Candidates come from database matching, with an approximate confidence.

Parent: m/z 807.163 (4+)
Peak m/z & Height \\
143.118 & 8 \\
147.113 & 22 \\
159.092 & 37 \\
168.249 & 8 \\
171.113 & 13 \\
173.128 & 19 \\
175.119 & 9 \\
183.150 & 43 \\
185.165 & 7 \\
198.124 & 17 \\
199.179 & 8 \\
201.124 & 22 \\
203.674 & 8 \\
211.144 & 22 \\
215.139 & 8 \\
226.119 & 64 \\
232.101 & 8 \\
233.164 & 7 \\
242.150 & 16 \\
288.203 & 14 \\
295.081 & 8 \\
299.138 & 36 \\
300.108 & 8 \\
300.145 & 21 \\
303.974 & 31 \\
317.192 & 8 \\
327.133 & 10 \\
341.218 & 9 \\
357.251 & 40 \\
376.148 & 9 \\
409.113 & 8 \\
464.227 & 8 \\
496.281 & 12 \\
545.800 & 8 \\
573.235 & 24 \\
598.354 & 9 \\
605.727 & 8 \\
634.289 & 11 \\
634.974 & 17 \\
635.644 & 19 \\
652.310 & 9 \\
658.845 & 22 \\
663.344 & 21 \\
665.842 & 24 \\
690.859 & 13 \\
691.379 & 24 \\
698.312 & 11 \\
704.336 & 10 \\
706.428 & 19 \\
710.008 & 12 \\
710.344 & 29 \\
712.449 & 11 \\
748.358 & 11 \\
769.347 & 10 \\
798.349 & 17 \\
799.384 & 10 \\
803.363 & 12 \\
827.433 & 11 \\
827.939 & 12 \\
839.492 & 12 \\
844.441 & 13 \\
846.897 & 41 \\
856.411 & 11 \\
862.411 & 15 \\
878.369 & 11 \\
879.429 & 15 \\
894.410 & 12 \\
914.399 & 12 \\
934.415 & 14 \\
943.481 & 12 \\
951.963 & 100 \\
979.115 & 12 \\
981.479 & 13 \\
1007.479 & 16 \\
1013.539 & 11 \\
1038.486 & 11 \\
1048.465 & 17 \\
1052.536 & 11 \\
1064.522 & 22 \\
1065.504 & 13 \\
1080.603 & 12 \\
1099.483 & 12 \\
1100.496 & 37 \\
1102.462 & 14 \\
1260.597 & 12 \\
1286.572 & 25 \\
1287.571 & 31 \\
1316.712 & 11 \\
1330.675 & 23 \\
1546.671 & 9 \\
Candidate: VTGVQLLQTSAPQPISC[Carbamidomethyl]DPSTMTHGYVPIK (prob. 90%)
Modifications: carbamidomethylation on C17; Molecular formula: C141H229N37O45S2; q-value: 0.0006; Protein match: Epoxide hydrolase 2 (EPHX2, F6QS88); Location: 242-271; Species: Bos taurus
Marked peaks: 147.113 y1 | 173.128 a2 | 201.124 b2 | 341.218 internal-VQL | 357.251 y3 | 573.235 internal-PISC[Carbamidomethyl]D | 598.354 b6 | 634.974 y17 3+ | 665.842 y12 2+ | 710.008 y19 3+ | 710.344 y19 3+ isotope | 803.363 y14 2+ | 839.492 b8 | 846.897 y15 2+ | 894.410 y16-H2O 2+ | 951.963 y17 2+ | 1007.479 y18-NH3 2+ | 1064.522 y19 2+ | 1080.603 b11-H2O | 1330.675 y12

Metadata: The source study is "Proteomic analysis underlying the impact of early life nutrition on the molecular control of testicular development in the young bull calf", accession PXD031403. The sample was sourced from Bos taurus. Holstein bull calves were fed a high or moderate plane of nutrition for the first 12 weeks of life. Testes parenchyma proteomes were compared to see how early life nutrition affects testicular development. Testis tissue homogenized, digested with PreOmics iST kit; label-free DDA on Q Exactive HF-X with M-Class UPLC, C18 column, 85 min gradient. enzyme=trypsin. The technique used to fragment the peptides was HCD.